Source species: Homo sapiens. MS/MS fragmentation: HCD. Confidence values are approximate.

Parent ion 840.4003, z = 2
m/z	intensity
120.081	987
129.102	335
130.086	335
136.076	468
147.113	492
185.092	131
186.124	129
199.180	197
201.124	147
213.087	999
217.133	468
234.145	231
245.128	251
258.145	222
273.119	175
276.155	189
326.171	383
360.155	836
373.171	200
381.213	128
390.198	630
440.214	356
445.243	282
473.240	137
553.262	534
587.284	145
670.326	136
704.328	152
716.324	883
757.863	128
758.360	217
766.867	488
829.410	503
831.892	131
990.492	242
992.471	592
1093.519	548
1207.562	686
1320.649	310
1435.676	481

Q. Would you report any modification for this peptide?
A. Negative.

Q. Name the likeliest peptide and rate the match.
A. FPDLNTYIYYNEK
Confidence: confident, 99%
Could also be: n/a

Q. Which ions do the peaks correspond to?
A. internal-PD at 213.087, imm(F) at 120.081, y(5) at 716.324, b(3) at 360.155, y(9) at 1207.562, y(3) at 390.198, y(7) at 992.471, y(8) at 1093.519, y(4) at 553.262, y(6) at 829.410, y(1) at 147.113, y(12)^2 at 766.867, y(11) at 1435.676, a(2) at 217.133, imm(Y) at 136.076, internal-PDL at 326.171, internal-PDLN at 440.214, y(1)-NH3 at 130.086, y(1)-H2O at 129.102, y(10) at 1320.649, a(4) at 445.243, b(2) at 245.128, y(2)-H2O at 258.145, y(12)-NH3^2 at 758.360, y(3)-NH3 at 373.171, y(2) at 276.155, internal-PDLNTY at 704.328, b(5) at 587.284, b(4) at 473.240, b(6)-H2O at 670.326, internal-PD-CO at 185.092, p-NH3^2 at 831.892, y(12)-H2O^2 at 757.863

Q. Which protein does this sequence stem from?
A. Carboxypeptidase N catalytic chain (CPN1, P15169), residues 163 to 175.